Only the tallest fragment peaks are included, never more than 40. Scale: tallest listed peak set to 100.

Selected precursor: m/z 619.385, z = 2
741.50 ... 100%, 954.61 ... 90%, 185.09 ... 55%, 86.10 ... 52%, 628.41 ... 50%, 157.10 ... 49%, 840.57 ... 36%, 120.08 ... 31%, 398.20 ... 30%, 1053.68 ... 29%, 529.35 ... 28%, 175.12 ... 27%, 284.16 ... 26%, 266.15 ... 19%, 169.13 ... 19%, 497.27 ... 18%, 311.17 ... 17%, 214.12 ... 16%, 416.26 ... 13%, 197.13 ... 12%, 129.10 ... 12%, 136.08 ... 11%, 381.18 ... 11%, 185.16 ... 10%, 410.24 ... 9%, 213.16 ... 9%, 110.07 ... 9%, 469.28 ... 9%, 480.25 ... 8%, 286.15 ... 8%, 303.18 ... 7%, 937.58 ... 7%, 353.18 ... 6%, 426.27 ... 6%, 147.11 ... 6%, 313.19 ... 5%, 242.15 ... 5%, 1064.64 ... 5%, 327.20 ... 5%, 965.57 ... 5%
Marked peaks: 175.12 (y1), 303.18 (y2), 416.26 (y3), 529.35 (y4), 628.41 (y5), 741.50 (y6), 840.57 (y7), 954.61 (y8), 1053.68 (y9), 185.09 (b2), 284.16 (b3), 398.20 (b4), 497.27 (b5), 286.15 (y2-NH3), 937.58 (y8-NH3), 266.15 (b3-H2O), 381.18 (b4-NH3), 480.25 (b5-NH3), 157.10 (a2), 469.28 (a5), 169.13 (internal-PV-CO), 185.16 (internal-VL-CO), 197.13 (internal-PV), 213.16 (internal-VL), 214.12 (internal-VN), 242.15 (internal-LQ), 311.17 (internal-PVN), 313.19 (internal-VNV), 327.20 (internal-NVL), 410.24 (internal-PVNV), 426.27 (internal-VNVL), 86.10 (imm L/I)
Interpretation: SPVNVLVLLQR
Probability: 99%
PTMs: none | Monoisotopic mass: 1236.7554 Da | Intensity explained: 90% | Bonds covered: 9 of 10 | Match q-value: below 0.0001 | Protein: RHD domain-containing protein (DPMN_026816, A0A9D4LVX5) | Species: Dreissena polymorpha | Order not shown by the fragments: S1-P2

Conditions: Organism(s): Dreissena polymorpha. The sample was digested using trypsin. These spectra were measured on Q Exactive.